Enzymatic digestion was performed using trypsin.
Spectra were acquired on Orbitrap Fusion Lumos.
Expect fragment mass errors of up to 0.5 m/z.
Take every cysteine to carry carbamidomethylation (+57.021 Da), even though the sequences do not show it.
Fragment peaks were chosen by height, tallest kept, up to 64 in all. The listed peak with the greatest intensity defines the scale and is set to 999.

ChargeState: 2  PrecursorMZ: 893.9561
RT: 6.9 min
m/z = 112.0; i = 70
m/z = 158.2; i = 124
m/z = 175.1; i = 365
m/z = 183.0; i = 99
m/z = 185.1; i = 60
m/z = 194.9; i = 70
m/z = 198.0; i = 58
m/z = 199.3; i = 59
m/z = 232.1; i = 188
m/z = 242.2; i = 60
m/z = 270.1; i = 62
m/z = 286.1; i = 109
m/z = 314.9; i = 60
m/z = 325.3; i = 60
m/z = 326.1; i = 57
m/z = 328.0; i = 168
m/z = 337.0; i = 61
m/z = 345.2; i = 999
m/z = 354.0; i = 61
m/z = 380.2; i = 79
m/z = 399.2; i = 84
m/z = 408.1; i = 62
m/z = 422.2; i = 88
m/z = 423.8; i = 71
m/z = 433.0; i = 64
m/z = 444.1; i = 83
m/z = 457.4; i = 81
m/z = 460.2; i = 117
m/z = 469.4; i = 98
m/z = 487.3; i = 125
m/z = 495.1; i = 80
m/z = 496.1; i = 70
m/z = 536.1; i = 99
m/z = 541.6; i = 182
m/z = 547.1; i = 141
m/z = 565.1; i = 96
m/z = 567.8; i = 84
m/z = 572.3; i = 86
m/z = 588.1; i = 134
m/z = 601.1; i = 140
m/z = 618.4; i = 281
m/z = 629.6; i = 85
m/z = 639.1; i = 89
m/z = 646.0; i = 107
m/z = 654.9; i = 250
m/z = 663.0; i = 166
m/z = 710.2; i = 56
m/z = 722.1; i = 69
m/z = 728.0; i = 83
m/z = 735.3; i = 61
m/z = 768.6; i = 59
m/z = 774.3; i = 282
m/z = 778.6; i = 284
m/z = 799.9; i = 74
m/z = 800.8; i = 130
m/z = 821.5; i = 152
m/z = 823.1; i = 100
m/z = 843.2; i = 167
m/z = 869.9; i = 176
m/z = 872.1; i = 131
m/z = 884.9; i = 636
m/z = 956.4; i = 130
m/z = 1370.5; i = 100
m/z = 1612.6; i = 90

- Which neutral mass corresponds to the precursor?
  Subtract 1.00728 from the m/z and multiply the result by 2: 1785.898 Da.

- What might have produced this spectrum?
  {"GSSTERPQLGSQVDLGR": 0.99}

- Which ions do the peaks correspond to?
  y1 175.1, b3 or y2 232.1, y3 345.2, b8++ 422.2, b5-H2O 444.1, y4 460.2, b6-NH3 601.1, b6 618.4, y13++ 728.0, y7 774.3, y14++ or b15++ 778.6, b8 843.2, precursor-H2O++ 884.9, b9 956.4, b16 1612.6

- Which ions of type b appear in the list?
  b6, b8, b9 and b16.

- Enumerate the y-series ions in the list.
  y1, y3, y4, y7 and y13.

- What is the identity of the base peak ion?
  m/z 345.2 is identified as y3, representing the last 3 residues (LGR), charge 1+.